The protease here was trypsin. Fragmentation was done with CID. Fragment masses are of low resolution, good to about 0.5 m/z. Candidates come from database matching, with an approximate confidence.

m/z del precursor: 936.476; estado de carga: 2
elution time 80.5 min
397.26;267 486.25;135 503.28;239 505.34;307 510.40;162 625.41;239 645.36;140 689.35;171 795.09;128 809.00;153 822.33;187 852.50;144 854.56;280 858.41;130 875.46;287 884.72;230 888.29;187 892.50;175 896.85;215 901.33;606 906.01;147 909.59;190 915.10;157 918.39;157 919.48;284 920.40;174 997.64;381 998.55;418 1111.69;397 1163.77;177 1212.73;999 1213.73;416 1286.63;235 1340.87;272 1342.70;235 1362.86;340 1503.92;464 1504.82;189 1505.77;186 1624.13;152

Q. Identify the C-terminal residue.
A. Lysine (K)

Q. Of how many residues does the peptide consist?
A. Residue count: 16.

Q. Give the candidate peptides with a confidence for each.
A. APSLYQTNPNYLLYSK
Probability: 0.90

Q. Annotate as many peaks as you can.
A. 397.26 y3, 510.40 y4, 809.00 y13++, 852.50 y14++, 858.41 b8-NH3, 875.46 b8, 901.33 y15++, 997.64 y8, 1111.69 y9, 1212.73 y10, 1213.73 y10 isotope, 1340.87 y11, 1362.86 b12, 1503.92 y12, 1504.82 y12 isotope

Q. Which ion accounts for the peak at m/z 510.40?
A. The peak at m/z 510.40 comes from y4, that is, the last 4 residues (LYSK), charge 1+.